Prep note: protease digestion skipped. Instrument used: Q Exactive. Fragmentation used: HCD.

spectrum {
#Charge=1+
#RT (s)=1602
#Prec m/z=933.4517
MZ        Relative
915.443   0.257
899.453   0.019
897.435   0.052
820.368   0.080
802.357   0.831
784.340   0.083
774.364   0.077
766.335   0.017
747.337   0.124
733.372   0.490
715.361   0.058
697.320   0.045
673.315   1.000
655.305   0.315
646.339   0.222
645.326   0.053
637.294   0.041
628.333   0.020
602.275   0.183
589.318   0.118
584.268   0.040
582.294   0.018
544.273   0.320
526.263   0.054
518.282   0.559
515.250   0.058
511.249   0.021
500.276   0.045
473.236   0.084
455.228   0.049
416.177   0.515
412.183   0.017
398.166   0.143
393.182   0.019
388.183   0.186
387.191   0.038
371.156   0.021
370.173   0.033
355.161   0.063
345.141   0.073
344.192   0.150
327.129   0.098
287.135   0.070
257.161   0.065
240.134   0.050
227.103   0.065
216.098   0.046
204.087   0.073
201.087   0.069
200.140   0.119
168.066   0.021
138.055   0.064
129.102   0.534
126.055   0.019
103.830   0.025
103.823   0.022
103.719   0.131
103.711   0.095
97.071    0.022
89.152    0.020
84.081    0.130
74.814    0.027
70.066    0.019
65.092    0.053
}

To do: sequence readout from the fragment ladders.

Charge 1+ and m/z 933.4517 put the neutral mass of the precursor at 932.444 Da.

From a start of water plus a proton (19.018), the y ions read from the C-terminal end:
y 518.282: +499.264 = a gap, not read here
y 589.318: +71.036 = A
y 646.339: +57.021 = G
y 733.372: +87.033 = S
From the last y ion up to MH+: 200.08 = maybe A + E, or C + P; order not shown

b series, reading in from the N-terminus, initial value a proton (1.007):
b2 201.087: +200.080 = maybe A + E, or C + P; order not shown
b4 345.141: +144.054 = maybe G + S; order not shown
b5 416.177: +71.036 = A
b6 544.273: +128.096 = K
b7 673.315: +129.042 = E
b8 802.357: +129.042 = E
Subtracting water and the last b ion from MH+: 113.08 = L/I

Putting the steps together: {200.080}SGAKEEL. This is not a full sequence. L = Leu or Ile.

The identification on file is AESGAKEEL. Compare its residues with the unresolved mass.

200.080 = AE (calculated 200.080)
The peptide's calculated mass is 932.445 Da.

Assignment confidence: 0.99
Annotation:
- 673.315: b7
- 802.357: b8
- 518.282: y4
- 416.177: b5
- 733.372: y7
- 544.273: b6
- 655.305: b7-H2O
- 915.443: p-H2O
- 646.339: y6
- 388.183: a5
- 344.192: internal SGAK
- 398.166: b5-H2O
- 84.081: imm K-NH3
- 200.140: internal AK
- 589.318: y5
- 327.129: b4-H2O
- 784.340: b8-H2O
- 774.364: a8
- 345.141: b4
- 201.087: b2
- 257.161: internal GAK
- 715.361: y7-H2O
- 526.263: b6-H2O
- 216.098: internal SGA
- 500.276: y4-H2O
- 628.333: y6-H2O